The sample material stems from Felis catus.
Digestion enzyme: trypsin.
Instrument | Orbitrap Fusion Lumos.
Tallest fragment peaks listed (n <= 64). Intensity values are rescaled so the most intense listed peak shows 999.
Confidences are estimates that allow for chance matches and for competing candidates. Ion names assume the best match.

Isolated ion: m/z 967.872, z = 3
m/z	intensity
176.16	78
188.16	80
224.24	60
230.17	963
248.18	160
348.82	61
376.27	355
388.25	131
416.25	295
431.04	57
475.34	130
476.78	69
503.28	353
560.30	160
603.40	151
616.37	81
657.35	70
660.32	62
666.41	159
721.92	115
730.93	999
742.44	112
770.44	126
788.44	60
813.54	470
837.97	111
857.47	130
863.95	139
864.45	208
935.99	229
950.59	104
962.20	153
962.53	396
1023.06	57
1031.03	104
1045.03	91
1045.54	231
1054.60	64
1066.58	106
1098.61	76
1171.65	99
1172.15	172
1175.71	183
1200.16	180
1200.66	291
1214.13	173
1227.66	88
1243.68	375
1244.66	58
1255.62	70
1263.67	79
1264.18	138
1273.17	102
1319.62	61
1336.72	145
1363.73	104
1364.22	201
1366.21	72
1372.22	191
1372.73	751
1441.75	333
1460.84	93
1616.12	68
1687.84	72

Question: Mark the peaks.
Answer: y10^2 730.93, whole tag 230.17, y5 813.54, y20^2 1243.68, y1 376.27, b2 503.28, b11 1441.75, b1 416.25, y19^2 iso1 1200.66, b13^2 iso1 864.45, y8 1175.71, y19^2 1200.16, b19^2 1214.13, y18^2 iso1 1172.15, b3 560.30, y9^2 666.41, parent-NH3^3 962.20, y3 603.40, b13^2 863.95, b20^2 iso1 1264.18, a1 388.25, b6 857.47, y2 475.34, b5 770.44, y10-H2O^2 721.92, a5 742.44, y12^2 837.97, y16^2 1066.58, y6 950.59, y18^2 1171.65, y10 1460.84, b16^2 1045.03, b9 1227.66, b20^2 1263.67, b8 1098.61, b4 657.35, y11^2 788.44, y15^2 1023.06

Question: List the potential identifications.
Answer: [TMT6plex]-WSGPLSLQEVDERPQHPLQVK[TMT6plex] (almost certain)

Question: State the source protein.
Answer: Phosphatidylethanolamine-binding protein 1 (PEBP1, A0ABI7Z938), residues 51 to 71.

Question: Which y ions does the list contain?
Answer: y1, y2, y3, y5, y6, y8, y9, y10, y11, y12, y15, y16, y18, y19 and y20.

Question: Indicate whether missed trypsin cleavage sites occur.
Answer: There are none.